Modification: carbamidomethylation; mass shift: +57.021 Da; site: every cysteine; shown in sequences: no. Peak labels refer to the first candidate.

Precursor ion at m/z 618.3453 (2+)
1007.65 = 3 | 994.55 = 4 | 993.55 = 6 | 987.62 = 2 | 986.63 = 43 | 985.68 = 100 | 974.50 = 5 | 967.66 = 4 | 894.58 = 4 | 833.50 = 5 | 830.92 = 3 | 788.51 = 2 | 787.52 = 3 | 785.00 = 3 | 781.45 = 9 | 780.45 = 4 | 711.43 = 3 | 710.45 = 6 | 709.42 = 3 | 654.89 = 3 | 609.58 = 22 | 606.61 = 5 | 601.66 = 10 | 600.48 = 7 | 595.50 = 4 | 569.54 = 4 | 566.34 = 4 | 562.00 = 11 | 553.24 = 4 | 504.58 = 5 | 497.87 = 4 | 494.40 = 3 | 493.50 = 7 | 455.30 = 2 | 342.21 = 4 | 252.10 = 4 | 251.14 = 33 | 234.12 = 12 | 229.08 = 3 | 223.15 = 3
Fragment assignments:
- y5, 601.66
- y7 +SV, 787.52
- y9 +PT, 985.68
- y9++, 493.50
- y10++ +H, 562.00
- b2 +IH, 251.14
- y9-H2O, 967.66
- b2-NH3, 234.12
- a2, 223.15
- parent-H2O++, 609.58
- y9 iso1, 986.63
Top hit: IHPTSVISGYR(+6.02) (50%)
Precursor neutral mass: 1234.676 Da

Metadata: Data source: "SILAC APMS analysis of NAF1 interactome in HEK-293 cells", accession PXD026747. Species: Homo sapiens. Sample conditions: strain: Flp-In T-REx 293; material: cells; time: 3 h induction. Proteolysis was carried out with trypsin. Analysis was carried out on LTQ Orbitrap Elite. The fragment scans are low resolution (about ±0.5 m/z).